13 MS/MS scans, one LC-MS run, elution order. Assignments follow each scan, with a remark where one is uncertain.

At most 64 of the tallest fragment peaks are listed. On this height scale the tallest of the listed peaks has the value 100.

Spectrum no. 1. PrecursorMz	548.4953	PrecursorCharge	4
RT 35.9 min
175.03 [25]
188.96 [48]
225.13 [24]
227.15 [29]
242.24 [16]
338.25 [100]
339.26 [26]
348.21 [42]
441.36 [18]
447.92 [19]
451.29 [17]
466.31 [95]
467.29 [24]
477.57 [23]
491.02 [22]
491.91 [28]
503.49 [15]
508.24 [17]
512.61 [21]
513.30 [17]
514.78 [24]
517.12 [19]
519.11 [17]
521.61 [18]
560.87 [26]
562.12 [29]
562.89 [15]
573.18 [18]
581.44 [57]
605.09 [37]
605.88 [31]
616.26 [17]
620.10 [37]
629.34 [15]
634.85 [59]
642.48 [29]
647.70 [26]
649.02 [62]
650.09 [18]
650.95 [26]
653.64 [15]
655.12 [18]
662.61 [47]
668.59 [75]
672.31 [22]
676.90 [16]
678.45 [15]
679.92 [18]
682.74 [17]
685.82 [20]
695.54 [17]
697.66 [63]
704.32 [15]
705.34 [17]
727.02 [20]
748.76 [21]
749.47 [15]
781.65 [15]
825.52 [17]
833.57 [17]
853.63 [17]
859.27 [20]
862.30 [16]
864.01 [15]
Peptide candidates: {"TSTADYASFKVTGENDKYR plus a calcium ion in place of two protons (+37.947 Da), site not determined": "probable"}
Observed mass: 2189.952 Da
What each peak is: 175.03 is y(1) +R, 338.25 is y(2) +Y, 466.31 is y(3) +K, 581.44 is y(4) +D, 695.54 is y(5) +N, 348.21 is y(5)^2, 634.85 is y(16)^3, 668.59 is y(17)^3 +T, 697.66 is y(18)^3 +S, 188.96 is b(2) +TS, 491.91 is b(9)^2 or y(8)^2, 467.29 is y(3)+i

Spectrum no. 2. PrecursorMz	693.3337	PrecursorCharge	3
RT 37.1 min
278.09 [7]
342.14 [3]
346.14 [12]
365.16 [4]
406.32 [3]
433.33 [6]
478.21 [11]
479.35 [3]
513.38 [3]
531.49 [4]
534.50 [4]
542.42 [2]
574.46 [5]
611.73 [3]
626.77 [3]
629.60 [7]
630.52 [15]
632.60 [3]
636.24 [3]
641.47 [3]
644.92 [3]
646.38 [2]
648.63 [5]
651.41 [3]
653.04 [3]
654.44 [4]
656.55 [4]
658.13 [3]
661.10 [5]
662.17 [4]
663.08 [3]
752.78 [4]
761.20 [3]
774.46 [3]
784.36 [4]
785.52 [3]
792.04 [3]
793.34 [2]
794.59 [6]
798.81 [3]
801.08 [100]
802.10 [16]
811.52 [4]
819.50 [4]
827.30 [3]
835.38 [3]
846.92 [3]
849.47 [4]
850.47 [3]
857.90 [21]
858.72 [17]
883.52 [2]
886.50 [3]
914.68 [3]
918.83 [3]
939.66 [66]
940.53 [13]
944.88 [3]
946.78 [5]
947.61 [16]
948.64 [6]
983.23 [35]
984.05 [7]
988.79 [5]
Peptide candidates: {"ISYNPDEPSKPSN(+0.98)IESATK": "probable"}
Mods: deamidation on N13 | Bond coverage: 7 of 18 | Observed mass: 2076.979 Da
What each peak is: 406.32 is y(4), 947.61 is y(9), 801.08 is y(15)^2, 857.90 is y(16)^2 +N, 939.66 is y(17)^2 +Y, 983.23 is y(18)^2 +S, 478.21 is b(4), 819.50 is b(7) +PDE, 346.14 is b(3)-18 or b(6)^2, 630.52 is y(12)^2 or y(6)-18, 479.35 is b(4)+i, 948.64 is y(9)+i

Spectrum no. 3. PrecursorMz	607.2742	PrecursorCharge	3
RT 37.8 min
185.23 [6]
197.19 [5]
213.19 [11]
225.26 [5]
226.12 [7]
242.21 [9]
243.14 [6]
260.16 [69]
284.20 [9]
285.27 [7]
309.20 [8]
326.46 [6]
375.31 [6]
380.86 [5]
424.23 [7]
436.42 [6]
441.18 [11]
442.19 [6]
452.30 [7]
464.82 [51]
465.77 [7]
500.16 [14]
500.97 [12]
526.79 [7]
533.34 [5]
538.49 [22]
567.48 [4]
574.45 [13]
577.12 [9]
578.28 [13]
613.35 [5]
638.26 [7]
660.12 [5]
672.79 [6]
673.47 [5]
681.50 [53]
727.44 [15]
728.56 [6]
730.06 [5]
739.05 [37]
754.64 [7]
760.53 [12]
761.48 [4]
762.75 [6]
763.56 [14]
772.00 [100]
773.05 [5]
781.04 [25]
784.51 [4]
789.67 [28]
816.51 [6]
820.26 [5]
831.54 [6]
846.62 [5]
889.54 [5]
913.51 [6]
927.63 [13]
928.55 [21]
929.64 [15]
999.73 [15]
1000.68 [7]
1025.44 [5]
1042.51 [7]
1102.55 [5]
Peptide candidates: {"QNTDGNN(+0.98)GEEWAKDLK": "favoured", "QNTDGN(+0.98)NGEEWAKDLK": "outside chance"}
Observed mass: 1818.801 Da
What each peak is, taking the likeliest candidate: 260.16 is y(2) +LK, 375.31 is y(3) +D, 574.45 is y(5) +AK, 760.53 is y(6) +W, 889.54 is y(7) +E, 538.49 is y(9)^2 +GE, 681.50 is y(12)^2 +GNN(+0.98), 739.05 is y(13)^2 +D, 789.67 is y(14)^2 +T, 846.62 is y(15)^2 +N, 781.04 is b(14)^2, 242.21 is y(2)-18, 225.26 is b(2)-18, 226.12 is b(2)-17, 441.18 is b(4)-18, 613.35 is b(6)-17, 727.44 is b(7)-18, 772.00 is b(14)-18^2, 728.56 is b(7)-18+i, 761.48 is y(6)+i

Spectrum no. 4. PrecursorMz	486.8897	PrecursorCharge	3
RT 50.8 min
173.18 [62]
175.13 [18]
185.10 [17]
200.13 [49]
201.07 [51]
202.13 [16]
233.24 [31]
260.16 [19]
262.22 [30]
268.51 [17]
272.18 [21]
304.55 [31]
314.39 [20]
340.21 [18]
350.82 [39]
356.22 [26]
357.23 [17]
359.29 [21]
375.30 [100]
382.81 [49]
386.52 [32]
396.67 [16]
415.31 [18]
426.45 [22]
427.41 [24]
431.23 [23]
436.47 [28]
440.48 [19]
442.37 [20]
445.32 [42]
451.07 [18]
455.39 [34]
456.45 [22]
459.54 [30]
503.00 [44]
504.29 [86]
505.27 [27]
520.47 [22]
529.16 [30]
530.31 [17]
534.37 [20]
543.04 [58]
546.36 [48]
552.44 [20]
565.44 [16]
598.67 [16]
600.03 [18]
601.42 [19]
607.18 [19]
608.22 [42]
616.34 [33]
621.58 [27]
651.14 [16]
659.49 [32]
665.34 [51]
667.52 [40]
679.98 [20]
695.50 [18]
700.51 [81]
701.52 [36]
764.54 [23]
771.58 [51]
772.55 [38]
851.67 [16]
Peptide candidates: {"NIQVDSPYEISR and a calcium ion in place of two protons (+37.947 Da), position not fixed by the fragments": "probable"}
Observed mass: 1457.647 Da
What each peak is: 175.13 is y(1) +R, 262.22 is y(2) +S, 375.30 is y(3) +I, 504.29 is y(4) +E, 667.52 is y(5) +Y, 764.54 is y(6) +P, 382.81 is y(6)^2, 851.67 is y(7) +S, 426.45 is y(7)^2, 503.00 is y(8)^2 +D(+37.95), 552.44 is y(9)^2 +V, 616.34 is y(10)^2 +Q, 356.22 is b(3) +NIQ, 455.39 is b(4) +V, 608.22 is b(5) +D(+37.95), 695.50 is b(6) +S, 396.67 is b(7)^2 +P, 543.04 is b(9)^2 +YE, 200.13 is a(2), 505.27 is y(4)+i

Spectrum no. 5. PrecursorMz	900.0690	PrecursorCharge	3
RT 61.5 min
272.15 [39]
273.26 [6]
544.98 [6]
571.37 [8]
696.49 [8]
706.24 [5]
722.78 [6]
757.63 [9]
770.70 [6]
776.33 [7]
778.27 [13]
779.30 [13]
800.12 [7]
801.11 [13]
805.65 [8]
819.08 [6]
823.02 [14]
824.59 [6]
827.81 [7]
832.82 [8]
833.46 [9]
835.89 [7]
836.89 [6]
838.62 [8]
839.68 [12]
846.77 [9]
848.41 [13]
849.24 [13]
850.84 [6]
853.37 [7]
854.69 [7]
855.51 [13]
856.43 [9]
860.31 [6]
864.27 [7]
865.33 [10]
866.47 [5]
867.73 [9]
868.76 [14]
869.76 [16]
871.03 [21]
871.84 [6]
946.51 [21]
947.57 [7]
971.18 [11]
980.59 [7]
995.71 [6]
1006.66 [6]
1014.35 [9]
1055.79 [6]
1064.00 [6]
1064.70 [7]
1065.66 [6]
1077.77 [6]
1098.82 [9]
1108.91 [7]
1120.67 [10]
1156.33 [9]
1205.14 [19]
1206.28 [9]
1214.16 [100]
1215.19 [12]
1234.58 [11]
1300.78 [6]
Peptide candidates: {"HNNDSQHIWESDSNEFSVIADPR via the M+1 peak": "secure"}
Mods: none | Bond coverage: 11 of 22 | Observed mass: 2697.185 Da (M+1 peak)
What each peak is: 272.15 is y(2) +PR, 571.37 is y(5) +IAD, 757.63 is y(7) +SV, 1234.58 is y(11), 778.27 is y(20)^3, 696.49 is b(6), 946.51 is b(8) +HI, 832.82 is b(14)^2, 971.18 is b(16)^2 +EF, 1014.35 is b(17)^2 +S, 1064.00 is b(18)^2 +V, 1120.67 is b(19)^2 +I, 1156.33 is b(20)^2 +A, 947.57 is b(8)+i

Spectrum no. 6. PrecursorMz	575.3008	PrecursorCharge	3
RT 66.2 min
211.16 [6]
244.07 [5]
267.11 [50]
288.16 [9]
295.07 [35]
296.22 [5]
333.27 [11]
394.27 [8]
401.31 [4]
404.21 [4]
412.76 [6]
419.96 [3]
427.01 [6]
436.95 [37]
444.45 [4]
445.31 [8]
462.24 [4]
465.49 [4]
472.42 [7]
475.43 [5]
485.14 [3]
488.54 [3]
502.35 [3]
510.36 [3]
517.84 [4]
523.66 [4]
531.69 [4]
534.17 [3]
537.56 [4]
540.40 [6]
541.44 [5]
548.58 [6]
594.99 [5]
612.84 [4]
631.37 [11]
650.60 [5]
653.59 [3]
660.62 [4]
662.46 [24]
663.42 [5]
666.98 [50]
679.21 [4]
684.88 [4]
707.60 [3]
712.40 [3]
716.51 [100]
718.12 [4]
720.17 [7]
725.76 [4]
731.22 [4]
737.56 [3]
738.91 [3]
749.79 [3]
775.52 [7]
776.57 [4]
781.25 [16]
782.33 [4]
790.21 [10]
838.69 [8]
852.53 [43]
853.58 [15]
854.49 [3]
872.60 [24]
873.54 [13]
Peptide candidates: {"C(+71.04)LIHDGAAPISLEWK": "favoured"}
Observed mass: 1722.881 Da
What each peak is: 333.27 is y(2) +WK, 462.24 is y(3) +E, 662.46 is y(5) +SL, 872.60 is y(7) +PI, 436.95 is y(7)^2, 472.42 is y(8)^2 +A, 288.16 is b(2) +C(+71.04)L, 401.31 is b(3) +I, 852.53 is b(8), 445.31 is y(3)-17, 663.42 is y(5)+i, 853.58 is b(8)+i, 873.54 is y(7)+i

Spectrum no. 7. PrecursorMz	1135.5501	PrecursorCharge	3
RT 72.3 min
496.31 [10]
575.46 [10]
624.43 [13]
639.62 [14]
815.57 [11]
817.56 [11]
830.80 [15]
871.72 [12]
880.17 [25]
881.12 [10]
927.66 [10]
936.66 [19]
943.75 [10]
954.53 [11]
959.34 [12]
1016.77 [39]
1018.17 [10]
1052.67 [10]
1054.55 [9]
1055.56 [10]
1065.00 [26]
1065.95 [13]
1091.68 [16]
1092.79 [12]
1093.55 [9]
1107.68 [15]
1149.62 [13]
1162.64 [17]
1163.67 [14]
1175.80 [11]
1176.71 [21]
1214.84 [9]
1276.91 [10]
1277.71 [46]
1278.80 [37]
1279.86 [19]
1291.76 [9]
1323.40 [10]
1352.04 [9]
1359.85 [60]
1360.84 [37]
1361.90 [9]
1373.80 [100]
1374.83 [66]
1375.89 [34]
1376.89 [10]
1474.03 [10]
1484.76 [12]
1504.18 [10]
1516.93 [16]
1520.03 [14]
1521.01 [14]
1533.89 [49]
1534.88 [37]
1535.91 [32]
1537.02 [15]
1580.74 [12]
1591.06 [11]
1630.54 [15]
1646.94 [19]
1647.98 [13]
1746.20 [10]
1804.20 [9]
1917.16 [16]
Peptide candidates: {"KPPDADGC(+57.02)LHADPDLGVLC(+57.02)PTGC(+71.04)QLQDTLVK": "outside chance"}
Observed mass: 3403.628 Da
What each peak is: 575.46 is y(5), 1175.80 is y(10), 1276.91 is y(11) +T, 1373.80 is y(12) +P, 1533.89 is y(13) +C(+57.02), 1646.94 is y(14) +L, 624.43 is b(6), 954.53 is b(9) +GC(+57.02)L, 1091.68 is b(10) +H, 1162.64 is b(11) +A, 1277.71 is b(12) +D, 639.62 is b(12)^2, 830.80 is b(16)^2, 880.17 is b(17)^2 +V, 936.66 is b(18)^2 +L, 1016.77 is b(19)^2 +C(+57.02), 1352.04 is b(25)^2, 1516.93 is y(13)-17, 927.66 is y(8)-17 or b(18)-18^2, 1065.00 is y(19)^2 or b(20)^2, 1092.79 is b(10)+i, 1163.67 is b(11)+i, 1278.80 is b(12)+i, 1534.88 is y(13)+i, 1647.98 is y(14)+i

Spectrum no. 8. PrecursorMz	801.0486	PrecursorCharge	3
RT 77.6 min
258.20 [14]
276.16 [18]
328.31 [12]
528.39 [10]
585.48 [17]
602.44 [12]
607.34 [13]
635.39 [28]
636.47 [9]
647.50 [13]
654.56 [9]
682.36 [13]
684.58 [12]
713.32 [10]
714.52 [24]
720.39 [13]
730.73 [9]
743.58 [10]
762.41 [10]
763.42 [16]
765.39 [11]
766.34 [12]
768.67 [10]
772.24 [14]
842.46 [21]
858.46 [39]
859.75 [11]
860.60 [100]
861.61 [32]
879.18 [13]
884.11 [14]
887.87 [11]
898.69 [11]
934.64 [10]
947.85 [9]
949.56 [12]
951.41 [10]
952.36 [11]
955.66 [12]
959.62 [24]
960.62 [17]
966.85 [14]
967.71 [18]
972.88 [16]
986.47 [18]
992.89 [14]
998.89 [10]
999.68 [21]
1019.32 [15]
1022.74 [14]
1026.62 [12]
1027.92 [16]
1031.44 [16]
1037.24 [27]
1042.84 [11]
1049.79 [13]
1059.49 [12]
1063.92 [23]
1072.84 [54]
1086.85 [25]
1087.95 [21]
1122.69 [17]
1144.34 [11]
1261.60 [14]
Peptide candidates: {"PC(+57.02)FSDLTLDETYVPKPFDEK": "secure"}
Mods: carbamidomethylation on C2 | Bond coverage: 11 of 19 | Observed mass: 2400.124 Da
What each peak is: 276.16 is y(2) +EK, 635.39 is y(5) +PFD, 763.42 is y(6) +K, 860.60 is y(7) +P, 959.62 is y(8) +V, 1122.69 is y(9) +Y, 955.66 is y(16)^2, 1072.84 is y(18)^2 +FS, 258.20 is b(2) +PC(+57.02), 607.34 is b(5) +FSD, 720.39 is b(6) +L, 934.64 is b(8) +TL, 884.11 is b(15)^2, 1261.60 is b(11)-18, 636.47 is y(5)+i, 861.61 is y(7)+i, 960.62 is y(8)+i

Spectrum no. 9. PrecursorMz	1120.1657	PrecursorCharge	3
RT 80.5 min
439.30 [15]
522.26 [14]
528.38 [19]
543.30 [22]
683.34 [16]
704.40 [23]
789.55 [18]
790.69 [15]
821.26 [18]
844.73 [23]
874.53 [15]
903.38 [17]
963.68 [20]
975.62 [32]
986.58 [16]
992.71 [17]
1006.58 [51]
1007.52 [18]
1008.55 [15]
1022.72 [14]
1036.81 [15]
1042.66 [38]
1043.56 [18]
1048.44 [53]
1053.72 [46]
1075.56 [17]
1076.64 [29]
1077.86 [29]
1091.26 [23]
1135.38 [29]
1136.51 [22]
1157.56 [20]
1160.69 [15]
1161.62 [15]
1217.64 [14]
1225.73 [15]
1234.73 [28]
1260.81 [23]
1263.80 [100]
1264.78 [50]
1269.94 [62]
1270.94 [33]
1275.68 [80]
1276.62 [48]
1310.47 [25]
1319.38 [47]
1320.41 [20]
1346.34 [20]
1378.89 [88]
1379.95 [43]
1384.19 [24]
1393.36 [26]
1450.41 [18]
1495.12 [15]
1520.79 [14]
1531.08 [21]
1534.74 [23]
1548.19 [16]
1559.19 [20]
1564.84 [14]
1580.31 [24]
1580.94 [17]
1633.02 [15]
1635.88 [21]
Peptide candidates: {"TVMENFVAFVDKC(+57.02)C(+57.02)AADDKEGC(+57.02)FVLEGPK + a sodium ion in place of a proton (+21.982 Da) (site open)": "uncertain"}
Observed mass: 3357.475 Da
What each peak is: 543.30 is y(5), 789.55 is y(7) +FV, 1006.58 is y(9) +GC(+57.02), 1263.80 is y(11) +KE, 1378.89 is y(12) +D, 1564.84 is y(14) +AD, 1635.88 is y(15) +A, 1042.66 is y(18)^2 +KC(+57.02)C(+57.02), 1160.69 is y(20)^2 +VD(+21.98), 1269.94 is y(22)^2 +AF, 1319.38 is y(23)^2 +V, 1053.72 is y(27)^3, 1275.68 is b(11), 1048.44 is b(18)^2, 1260.81 is y(22)-18^2, 704.40 is b(6)-18, 874.53 is b(8)-18, 1520.79 is b(26)-18^2, 1007.52 is y(9)+i, 1264.78 is y(11)+i, 1276.62 is b(11)+i, 1379.95 is y(12)+i

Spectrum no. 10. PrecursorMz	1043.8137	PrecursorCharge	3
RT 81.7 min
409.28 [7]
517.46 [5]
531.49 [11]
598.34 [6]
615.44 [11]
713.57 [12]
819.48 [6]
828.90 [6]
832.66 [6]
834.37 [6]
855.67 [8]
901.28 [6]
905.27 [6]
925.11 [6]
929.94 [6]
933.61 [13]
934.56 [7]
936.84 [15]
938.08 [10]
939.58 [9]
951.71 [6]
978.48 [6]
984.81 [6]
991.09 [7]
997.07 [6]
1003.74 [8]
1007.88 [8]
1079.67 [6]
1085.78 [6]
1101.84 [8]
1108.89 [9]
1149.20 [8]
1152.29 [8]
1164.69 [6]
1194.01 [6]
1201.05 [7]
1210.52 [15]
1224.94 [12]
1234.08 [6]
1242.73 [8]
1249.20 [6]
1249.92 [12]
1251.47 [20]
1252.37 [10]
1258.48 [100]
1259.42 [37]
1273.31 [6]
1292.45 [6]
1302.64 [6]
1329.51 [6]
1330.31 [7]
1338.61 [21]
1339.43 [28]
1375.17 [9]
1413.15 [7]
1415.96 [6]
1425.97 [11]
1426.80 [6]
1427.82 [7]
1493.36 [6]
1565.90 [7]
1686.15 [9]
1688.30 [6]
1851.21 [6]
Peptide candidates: none found
Observed mass: 3128.419 Da

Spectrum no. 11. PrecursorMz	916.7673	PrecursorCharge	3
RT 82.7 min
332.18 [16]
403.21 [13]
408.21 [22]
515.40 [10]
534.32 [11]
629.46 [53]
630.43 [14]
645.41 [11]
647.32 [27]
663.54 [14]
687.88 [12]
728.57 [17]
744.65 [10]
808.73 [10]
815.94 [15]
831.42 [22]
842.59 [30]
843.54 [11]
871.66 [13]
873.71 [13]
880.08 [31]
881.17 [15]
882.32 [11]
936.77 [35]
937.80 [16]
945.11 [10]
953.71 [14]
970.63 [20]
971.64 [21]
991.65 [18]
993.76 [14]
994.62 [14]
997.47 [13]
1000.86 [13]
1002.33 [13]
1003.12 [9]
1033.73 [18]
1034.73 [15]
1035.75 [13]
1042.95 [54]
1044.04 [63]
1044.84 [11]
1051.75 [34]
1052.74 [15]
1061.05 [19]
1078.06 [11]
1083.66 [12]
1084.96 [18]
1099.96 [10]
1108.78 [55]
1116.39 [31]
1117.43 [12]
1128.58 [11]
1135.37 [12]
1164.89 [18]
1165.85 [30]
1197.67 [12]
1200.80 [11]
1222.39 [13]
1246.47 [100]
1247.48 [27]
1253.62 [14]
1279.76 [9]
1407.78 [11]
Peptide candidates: {"EKPYFPIPEDYTFIQNVPLEDR and a calcium ion in place of two protons (+37.947 Da), position not fixed by the fragments": "probable"}
Observed mass: 2747.280 Da
What each peak is: 629.46 is y(5), 728.57 is y(6) +V, 842.59 is y(7) +N, 970.63 is y(8) +Q, 1083.66 is y(9) +I, 1042.95 is y(17)^2, 1116.39 is y(18)^2 +F, 1197.67 is y(19)^2 +Y, 1246.47 is y(20)^2 +P, 1165.85 is b(19)^2, 515.40 is y(4)-17, 880.08 is y(14)-18^2, 945.11 is b(15)-18^2, 1051.75 is b(17)-18^2, 630.43 is y(5)+i, 843.54 is y(7)+i

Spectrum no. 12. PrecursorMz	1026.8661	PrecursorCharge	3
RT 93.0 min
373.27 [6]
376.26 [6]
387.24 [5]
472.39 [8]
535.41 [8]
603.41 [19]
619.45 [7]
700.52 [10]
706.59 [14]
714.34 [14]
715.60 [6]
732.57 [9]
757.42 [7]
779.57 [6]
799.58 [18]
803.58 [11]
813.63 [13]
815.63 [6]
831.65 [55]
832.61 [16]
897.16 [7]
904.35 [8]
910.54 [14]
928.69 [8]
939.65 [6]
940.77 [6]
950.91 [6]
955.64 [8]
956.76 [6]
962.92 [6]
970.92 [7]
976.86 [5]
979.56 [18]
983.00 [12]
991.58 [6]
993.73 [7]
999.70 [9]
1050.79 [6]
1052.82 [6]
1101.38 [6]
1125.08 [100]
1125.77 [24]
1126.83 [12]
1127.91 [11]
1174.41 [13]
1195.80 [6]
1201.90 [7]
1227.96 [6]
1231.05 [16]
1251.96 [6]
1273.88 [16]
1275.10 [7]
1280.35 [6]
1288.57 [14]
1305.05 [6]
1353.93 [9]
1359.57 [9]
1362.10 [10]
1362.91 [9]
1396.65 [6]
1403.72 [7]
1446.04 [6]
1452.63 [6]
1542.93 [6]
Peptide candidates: {"VEKFDLVPVPPNLYGDFFTGDAYVILK with a sodium ion in place of a proton (+21.982 Da); the site is not settled": "probable"}
Observed mass: 3077.576 Da
What each peak is: 472.39 is y(4), 706.59 is y(6) +AY, 979.56 is y(9) +TGD, 1273.88 is y(11) +FF, 1174.41 is y(21)^2, 1231.05 is y(22)^2 +L, 1288.57 is y(23)^2 +D, 1362.10 is y(24)^2 +F, 619.45 is b(5), 732.57 is b(6) +L, 831.65 is b(7) +V, 928.69 is b(8) +P, 1050.79 is b(18)^2, 1101.38 is b(19)^2 +T, 1353.93 is b(24)^2, 715.60 is b(6)-17, 813.63 is b(7)-18, 999.70 is a(9), 803.58 is y(7)-18 or a(7), 832.61 is b(7)+i

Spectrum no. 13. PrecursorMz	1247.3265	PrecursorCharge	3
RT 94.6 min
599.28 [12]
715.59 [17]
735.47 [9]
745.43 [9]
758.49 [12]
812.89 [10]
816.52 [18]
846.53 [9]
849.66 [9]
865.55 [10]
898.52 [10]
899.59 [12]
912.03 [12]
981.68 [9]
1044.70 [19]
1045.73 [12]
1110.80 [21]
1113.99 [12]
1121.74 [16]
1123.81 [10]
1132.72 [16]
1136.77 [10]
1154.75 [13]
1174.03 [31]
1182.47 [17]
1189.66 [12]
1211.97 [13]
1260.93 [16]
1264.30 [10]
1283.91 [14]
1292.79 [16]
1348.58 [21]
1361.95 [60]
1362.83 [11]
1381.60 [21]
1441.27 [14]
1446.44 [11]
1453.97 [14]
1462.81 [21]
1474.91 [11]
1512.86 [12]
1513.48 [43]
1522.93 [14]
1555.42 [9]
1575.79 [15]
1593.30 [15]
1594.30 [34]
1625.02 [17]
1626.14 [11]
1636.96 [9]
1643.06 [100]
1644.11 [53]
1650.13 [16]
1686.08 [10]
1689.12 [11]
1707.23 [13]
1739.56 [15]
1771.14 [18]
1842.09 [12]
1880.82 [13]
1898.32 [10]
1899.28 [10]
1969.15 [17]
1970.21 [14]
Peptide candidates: {"APSAEVEMTAYVLLAHLTAQPALTSEDLTPATSIVK via the M+1 peak": "probable"}
Mods: none | Bond coverage: 12 of 35 | Observed mass: 3738.958 Da (M+1 peak)
What each peak is: 715.59 is y(7), 816.52 is y(8) +T, 1044.70 is y(10) +DL, 1174.03 is y(11) +E, 1260.93 is y(12) +S, 1361.95 is y(13) +T, 1474.91 is y(14) +L, 1643.06 is y(16) +PA, 1771.14 is y(17) +Q, 1842.09 is y(18) +A, 1593.30 is y(30)^2, 1707.23 is y(32)^2 +EV, 1969.15 is b(19), 1283.91 is b(25)^2, 1348.58 is b(26)^2 +E, 1512.86 is b(29)^2 +DLT, 1625.02 is y(16)-18, 1123.81 is y(22)-18^2, 898.52 is b(9)-18, 1045.73 is y(10)+i, 1626.14 is y(16)-18+i, 1644.11 is y(16)+i, 1970.21 is b(19)+i

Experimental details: Species sampled: Ovis aries. The study examines how chronic oral bisphenol S exposure (0 or 50 µg/kg/day) affects the granulosa cell proteome of ewes on restricted or well-fed diets, in a 2x2 design with 4 pooled biological replicates per group. Sample details: strain: Ile-de-France; material: granulosa cells from preovulatory follicles; fraction: gel band 1. Digested with trypsin. Spectra from LTQ Orbitrap Velos. Expect fragment mass errors of up to 0.5 m/z.